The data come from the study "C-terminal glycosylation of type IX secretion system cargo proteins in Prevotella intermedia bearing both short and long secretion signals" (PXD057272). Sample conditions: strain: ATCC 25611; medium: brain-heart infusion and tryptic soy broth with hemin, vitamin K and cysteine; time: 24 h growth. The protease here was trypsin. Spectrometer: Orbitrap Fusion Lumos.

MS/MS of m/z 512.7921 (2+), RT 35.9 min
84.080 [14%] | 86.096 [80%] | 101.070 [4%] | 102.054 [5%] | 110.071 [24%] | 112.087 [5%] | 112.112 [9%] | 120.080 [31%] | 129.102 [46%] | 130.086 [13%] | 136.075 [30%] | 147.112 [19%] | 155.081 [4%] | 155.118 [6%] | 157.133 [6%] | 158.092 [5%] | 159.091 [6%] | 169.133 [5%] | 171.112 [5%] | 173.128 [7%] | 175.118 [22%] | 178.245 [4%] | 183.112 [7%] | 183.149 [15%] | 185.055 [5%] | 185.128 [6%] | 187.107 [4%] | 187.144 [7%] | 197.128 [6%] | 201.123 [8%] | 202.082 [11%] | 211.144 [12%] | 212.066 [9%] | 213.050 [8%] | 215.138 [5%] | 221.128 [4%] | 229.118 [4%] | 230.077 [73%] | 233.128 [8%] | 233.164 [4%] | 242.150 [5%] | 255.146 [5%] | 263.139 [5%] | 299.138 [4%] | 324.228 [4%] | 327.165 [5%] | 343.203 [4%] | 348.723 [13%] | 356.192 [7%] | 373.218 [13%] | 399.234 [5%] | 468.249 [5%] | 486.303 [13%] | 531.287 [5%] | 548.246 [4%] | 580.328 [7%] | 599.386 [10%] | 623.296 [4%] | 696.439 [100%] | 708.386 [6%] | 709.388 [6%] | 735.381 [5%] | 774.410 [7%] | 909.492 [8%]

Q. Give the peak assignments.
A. y_1 +R at 175.118, y_3 +PT at 373.218, y_4 +L at 486.303, y_5 +I at 599.386, y_6 +P at 696.439, y_6²⁺ at 348.723, b_2 +DN at 230.077, y_1-NH3 at 158.092, y_3-NH3 at 356.192, b_2-H2O at 212.066, b_2-NH3 at 213.050, a_2 at 202.082, internal VP-CO at 169.133, internal PI-CO at 183.149, internal VP at 197.128, internal PI at 211.144, internal PIL at 324.228, L/I immonium at 86.096, R-NH3 immonium at 112.087

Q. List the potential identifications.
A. DNVPILPTR
How sure: 99%

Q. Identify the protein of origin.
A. Penicillin-binding protein (CTM58_08995, A0A2G9IGN1), residues 52 to 60; it is shared, with other genes numbering 11.